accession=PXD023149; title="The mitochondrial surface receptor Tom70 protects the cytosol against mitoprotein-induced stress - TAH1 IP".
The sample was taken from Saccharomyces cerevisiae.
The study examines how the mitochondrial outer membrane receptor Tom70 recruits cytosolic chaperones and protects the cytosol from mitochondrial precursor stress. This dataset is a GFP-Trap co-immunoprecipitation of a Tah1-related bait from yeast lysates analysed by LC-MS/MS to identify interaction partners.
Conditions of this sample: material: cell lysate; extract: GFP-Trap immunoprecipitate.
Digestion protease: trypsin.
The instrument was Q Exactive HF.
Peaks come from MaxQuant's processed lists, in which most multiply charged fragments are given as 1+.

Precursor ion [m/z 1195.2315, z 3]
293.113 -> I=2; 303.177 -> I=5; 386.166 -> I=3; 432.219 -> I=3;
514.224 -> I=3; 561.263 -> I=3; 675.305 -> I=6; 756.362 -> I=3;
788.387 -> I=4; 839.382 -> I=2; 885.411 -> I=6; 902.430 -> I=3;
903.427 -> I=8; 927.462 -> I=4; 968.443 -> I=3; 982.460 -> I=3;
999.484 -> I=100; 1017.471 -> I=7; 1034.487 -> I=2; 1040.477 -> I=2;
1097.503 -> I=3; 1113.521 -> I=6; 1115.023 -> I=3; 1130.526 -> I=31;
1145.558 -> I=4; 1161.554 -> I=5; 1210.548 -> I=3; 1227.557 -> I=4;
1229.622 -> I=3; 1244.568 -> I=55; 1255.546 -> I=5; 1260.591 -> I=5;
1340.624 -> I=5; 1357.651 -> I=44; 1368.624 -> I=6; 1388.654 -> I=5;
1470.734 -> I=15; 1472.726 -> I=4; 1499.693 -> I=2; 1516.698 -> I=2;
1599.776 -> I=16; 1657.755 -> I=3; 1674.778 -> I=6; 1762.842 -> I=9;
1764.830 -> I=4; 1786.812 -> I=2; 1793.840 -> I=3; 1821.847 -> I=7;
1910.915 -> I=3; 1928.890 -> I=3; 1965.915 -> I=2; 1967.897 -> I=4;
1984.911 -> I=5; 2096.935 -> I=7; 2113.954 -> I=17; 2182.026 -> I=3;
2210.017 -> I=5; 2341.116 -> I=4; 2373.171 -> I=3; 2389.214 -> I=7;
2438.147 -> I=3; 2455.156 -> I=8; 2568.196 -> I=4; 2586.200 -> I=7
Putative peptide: ADAQQNKFNKDQQSAFYEILNMPNLNEEQR
Chance of being right: 0.99
Molecular formula: C153H235N45O53S | Theoretical neutral mass: 3582.6798 Da | Precursor error: -2.0 ppm | Share of listed intensity explained: 81% | Bonds covered: 23 of 29 | Protein match: Immunoglobulin G-binding protein A (spa, P38507) | Location: 93-122 | Residues the ladder does not order: A1-Q4, N6-K7, S14-A15, Q29-R30
Annotation: y2 = 303.177, y3 = 432.219, y4 = 561.263, y5 = 675.305, y6 = 788.387, y7 = 902.430, y8 = 999.484, y9 = 1130.526, y10 = 1244.568, y11 = 1357.651, y12 = 1470.734, y13 = 1599.776, y14 = 1762.842, y17^2 = 1034.487, b4 = 386.166, b5 = 514.224, b7 = 756.362, b8 = 903.427, b9 = 1017.471, b10 = 1145.558, b11 = 1260.591, b12 = 1388.654, b13 = 1516.698, b15 = 1674.778, b16 = 1821.847, b17 = 1984.911, b18 = 2113.954, y8-NH3 = 982.460, y11-NH3 = 1340.624, b8-H2O = 885.411, b13-NH3 = 1499.693, b15-NH3 = 1657.755, b17-NH3 = 1967.897, b18-NH3 = 2096.935, b19-NH3 = 2210.017, b20-H2O^2 = 1161.554, b22-NH3 = 2568.196, YE internal = 293.113